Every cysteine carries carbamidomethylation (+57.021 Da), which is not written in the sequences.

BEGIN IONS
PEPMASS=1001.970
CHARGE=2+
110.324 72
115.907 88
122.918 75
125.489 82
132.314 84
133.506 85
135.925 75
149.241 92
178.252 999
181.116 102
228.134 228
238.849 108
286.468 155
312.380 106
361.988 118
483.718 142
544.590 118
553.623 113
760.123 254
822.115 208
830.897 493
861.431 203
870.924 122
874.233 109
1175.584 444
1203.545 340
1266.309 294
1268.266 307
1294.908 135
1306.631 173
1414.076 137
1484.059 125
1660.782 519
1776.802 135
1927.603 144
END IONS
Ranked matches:
1. NLDPEQMSQVLDAMFEK(+8) (confidence 0.90)
Mods: a heavy SILAC label on K17
Formula: C79[13C]6H135N19[15N]2O30S2
Monoisotopic mass: 2001.9267 Da
Intensity explained: 30%
Bond coverage: 5 of 16
Observed mass: 2001.925 Da
Stretches of unproven order: N1-L2, P4-Q6, S8-V10, L11-K17
Fragment ions: y7 861.43 | y10 1175.58 | y11 1306.63 | y14 1660.78 | y14(2+) 830.90 | b2 228.13

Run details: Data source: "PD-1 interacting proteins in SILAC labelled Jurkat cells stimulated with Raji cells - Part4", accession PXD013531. Sample: Homo sapiens. Jurkat-PD-1-OST cells mixed with SILAC heavy (Lys8/Arg10) Raji cells plus SEE, lysed in n-dodecyl-β-maltoside, Strep-Tactin affinity purification, trypsin digestion; Orbitrap Fusion Lumos HCD data-dependent acquisition. Sample conditions: strain: Jurkat T cells with heavy-labelled Raji B cells; material: PD-1-OST affinity-purified complexes from cell lysate; extract: Strep-Tactin affinity purification. Cleavage enzyme: trypsin. MS instrument: Orbitrap Fusion Lumos. Processing: isotope clusters collapsed and converted to charge 1; other peaks left as measured.